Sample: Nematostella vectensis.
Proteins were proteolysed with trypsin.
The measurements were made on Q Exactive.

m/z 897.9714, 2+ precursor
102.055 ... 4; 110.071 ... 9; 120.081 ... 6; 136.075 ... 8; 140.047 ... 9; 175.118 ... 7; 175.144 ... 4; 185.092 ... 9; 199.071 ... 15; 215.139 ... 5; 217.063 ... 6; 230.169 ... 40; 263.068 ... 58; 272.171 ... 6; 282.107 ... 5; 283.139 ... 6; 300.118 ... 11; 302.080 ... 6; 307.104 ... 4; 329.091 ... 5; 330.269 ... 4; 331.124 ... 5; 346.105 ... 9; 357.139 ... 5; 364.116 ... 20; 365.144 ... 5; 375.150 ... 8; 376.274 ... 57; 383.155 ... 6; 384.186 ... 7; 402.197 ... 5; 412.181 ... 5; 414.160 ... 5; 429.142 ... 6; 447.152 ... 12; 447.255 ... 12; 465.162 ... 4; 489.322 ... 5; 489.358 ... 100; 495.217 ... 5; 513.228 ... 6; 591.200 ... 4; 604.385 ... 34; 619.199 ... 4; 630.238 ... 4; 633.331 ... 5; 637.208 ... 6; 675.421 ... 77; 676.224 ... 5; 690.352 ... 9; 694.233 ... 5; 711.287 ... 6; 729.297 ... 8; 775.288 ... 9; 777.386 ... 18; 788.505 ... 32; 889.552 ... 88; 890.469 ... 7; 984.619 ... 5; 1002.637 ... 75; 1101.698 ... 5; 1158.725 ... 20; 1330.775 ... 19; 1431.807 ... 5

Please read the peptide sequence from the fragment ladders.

Since the precursor at m/z 897.9714 has charge 2+, its neutral mass is 1793.928 Da.

With water plus a proton (19.018) as the starting point, the y ladder from the C-terminus reads:
y1 376.274: +357.256 = K(+229.16)
y2 489.358: +113.084 = L/I
y3 604.385: +115.027 = D
y4 675.421: +71.036 = A
y5 788.505: +113.084 = L/I
y6 889.552: +101.047 = T
y7 1002.637: +113.085 = L/I
y8 1101.698: +99.061 = V
y9 1158.725: +57.027 = G
y11 1330.775: +172.050 = maybe D + G; order not shown
MH+ minus the last y ion: 464.16 = an unresolved gap

b series, read from the N-terminus, starting from a proton (1.007):
b2 263.068: +262.061 = maybe D + M(+15.99); order not shown
b3 364.116: +101.048 = T
b4 465.162: +101.046 = T
b6 637.208: +172.046 = maybe D + G; order not shown
b7 694.233: +57.025 = G

These steps get as far as [gap 262.061]TT[gap 172.046]GVLTLADLK(+229.16), leaving the gaps open. L stands for leucine or isoleucine, which have the same mass.

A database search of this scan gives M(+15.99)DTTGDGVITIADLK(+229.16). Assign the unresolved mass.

M(+15.99)D weighs 262.062, for the gap of 262.061.
GD weighs 172.048, for the gap of 172.046.
Total: 1793.928 Da calculated, 1793.928 Da from the precursor.

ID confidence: 0.99
Peak annotations:
| m/z | ion |
|---|---|
| 489.358 | y2+ |
| 889.552 | y6+ |
| 675.421 | y4+ |
| 1002.637 | y7+ |
| 263.068 | b2+ |
| 376.274 | y1+ |
| 230.169 | cleaved tag |
| 604.385 | y3+ |
| 788.505 | y5+ |
| 364.116 | b3+ |
| 1158.725 | y9+ |
| 1330.775 | y11+ |
| 199.071 | b2-CH4SO+ |
| 447.152 | b4-H2O+ |
| 300.118 | b3-CH4SO+ |
| 775.288 | b8-H2O+ |
| 346.105 | b3-H2O+ |
| 375.150 | DTTG internal |
| 729.297 | b8-CH4SO+ |
| 637.208 | b6+ |
| 1101.698 | y8+ |
| 984.619 | y7-H2O+ |
| 694.233 | b7+ |
| 215.139 | IT internal |
| 676.224 | b7-H2O+ |
| 331.124 | TGDG internal |
| 630.238 | b7-CH4SO+ |
| 619.199 | b6-H2O+ |
| 465.162 | b4+ |